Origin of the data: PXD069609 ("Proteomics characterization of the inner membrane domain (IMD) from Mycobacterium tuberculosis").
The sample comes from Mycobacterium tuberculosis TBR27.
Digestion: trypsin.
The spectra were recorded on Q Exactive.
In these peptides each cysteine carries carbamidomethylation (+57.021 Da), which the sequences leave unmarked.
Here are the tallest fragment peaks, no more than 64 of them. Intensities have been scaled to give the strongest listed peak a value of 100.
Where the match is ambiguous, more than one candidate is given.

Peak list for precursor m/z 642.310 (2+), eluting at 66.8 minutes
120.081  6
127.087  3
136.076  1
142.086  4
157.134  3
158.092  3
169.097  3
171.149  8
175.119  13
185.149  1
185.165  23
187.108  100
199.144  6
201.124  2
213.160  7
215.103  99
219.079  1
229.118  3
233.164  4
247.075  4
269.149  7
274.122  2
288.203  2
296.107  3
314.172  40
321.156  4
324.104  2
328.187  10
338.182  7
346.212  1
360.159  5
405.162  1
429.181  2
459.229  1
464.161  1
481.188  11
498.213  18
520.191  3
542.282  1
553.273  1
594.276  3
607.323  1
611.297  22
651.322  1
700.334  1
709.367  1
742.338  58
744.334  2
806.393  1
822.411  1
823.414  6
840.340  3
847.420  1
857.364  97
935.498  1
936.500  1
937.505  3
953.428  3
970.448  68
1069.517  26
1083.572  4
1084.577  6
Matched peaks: y1 +R (175.119), y2 +Y (338.182), y3 +C (498.213), y4 +L (611.297), y5 +M (742.338), y6 +D (857.364), y7 +I (970.448), y8 +V (1069.517), b2 +DV (215.103), b3 +V (314.172), b5 +ID (542.282), y1-NH3 (158.092), y2-NH3 (321.156), y3-NH3 (481.188), y4-NH3 (594.276), y6-NH3 (840.340), y7-NH3 (953.428), a2 (187.108), internal VI-CO (185.165), internal ID-CO (201.124), internal VI (213.160), internal DM-CO (219.079), internal ID (229.118), internal DM (247.075), internal LC (274.122), internal CY-CO (296.107), internal CY (324.104), internal VID (328.187), internal IDM (360.159), internal MLC (405.162), internal VIDM (459.229), internal DMLC (520.191), imm. Y (136.076)
Candidate peptides:
1) DVVIDMLCYR (0.99)
Modifications: only the fixed ones
Explained intensity: 88%
Cleavages seen: 8 of 9
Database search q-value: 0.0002
Organism: Mycobacterium tuberculosis
Neutral mass: 1282.605 Da
Probable co-eluting peptide: VVFINTGFLDR (2+, m/z 640.85): b2 (199.144), b3 (346.212), y5 (607.323), y7 (822.411), y8 (935.498)